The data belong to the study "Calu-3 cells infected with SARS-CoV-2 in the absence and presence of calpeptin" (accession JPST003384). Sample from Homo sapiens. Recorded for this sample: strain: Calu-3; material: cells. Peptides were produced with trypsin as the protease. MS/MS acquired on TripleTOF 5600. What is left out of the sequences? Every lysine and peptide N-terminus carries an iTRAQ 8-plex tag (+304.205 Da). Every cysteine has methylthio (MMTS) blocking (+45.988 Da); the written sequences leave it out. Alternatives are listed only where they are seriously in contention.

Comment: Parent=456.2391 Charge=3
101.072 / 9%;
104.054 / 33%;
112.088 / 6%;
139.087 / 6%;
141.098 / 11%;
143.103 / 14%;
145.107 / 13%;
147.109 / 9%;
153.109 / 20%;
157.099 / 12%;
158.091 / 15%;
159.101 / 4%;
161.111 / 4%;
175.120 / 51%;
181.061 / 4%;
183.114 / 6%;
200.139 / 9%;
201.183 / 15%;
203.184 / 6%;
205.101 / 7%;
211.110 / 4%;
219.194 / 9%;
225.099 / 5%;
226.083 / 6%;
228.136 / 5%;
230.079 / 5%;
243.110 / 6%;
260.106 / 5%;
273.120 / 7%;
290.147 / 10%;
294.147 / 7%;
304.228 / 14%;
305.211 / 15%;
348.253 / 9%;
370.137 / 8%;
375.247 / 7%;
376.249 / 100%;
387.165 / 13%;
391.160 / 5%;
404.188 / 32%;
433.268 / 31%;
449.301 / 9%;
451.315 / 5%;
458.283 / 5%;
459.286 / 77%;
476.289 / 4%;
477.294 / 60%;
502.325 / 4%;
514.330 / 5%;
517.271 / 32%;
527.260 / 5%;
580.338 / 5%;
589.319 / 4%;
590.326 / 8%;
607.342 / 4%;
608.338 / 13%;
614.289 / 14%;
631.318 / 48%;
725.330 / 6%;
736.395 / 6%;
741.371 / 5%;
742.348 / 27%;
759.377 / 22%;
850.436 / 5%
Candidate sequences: {"ATMQNLNDR": 0.99}
Mods: only the fixed ones | Formula: C48[13C]7H95N18[15N]O19S | Theoretical neutral mass: 1365.6978 Da | Precursor error: -1.7 ppm | Explained intensity: 71% | Order not shown by the fragments: none
What each peak is:
101.072 / 9% imm. Q;
104.054 / 33% imm. M;
112.088 / 6% imm. R-NH3;
139.087 / 6% ?;
141.098 / 11% ?;
143.103 / 14% ?;
145.107 / 13% ?;
147.109 / 9% ?;
153.109 / 20% ?;
157.099 / 12% ?;
158.091 / 15% y1-NH3;
159.101 / 4% ?;
161.111 / 4% ?;
175.120 / 51% y1;
181.061 / 4% ?;
183.114 / 6% ?;
200.139 / 9% internal-NL-CO;
201.183 / 15% ?;
203.184 / 6% ?;
205.101 / 7% ?;
211.110 / 4% ?;
219.194 / 9% ?;
225.099 / 5% ?;
226.083 / 6% ?;
228.136 / 5% internal-NL;
230.079 / 5% internal-ND;
243.110 / 6% internal-QN;
260.106 / 5% internal-MQ;
273.120 / 7% y2-NH3;
290.147 / 10% y2;
294.147 / 7% ?;
304.228 / 14% ?;
305.211 / 15% whole tag;
348.253 / 9% a1;
370.137 / 8% ?;
375.247 / 7% ?;
376.249 / 100% b1;
387.165 / 13% y3-NH3;
391.160 / 5% ?;
404.188 / 32% y3;
433.268 / 31% ?;
449.301 / 9% a2;
451.315 / 5% ?;
458.283 / 5% ?;
459.286 / 77% b2-H2O;
476.289 / 4% ?;
477.294 / 60% b2;
502.325 / 4% ?;
514.330 / 5% ?;
517.271 / 32% y4;
527.260 / 5% ?;
580.338 / 5% a3;
589.319 / 4% ?;
590.326 / 8% b3-H2O;
607.342 / 4% ?;
608.338 / 13% b3;
614.289 / 14% y5-NH3;
631.318 / 48% y5;
725.330 / 6% ?;
736.395 / 6% b4;
741.371 / 5% y6-H2O;
742.348 / 27% y6-NH3;
759.377 / 22% y6;
850.436 / 5% b5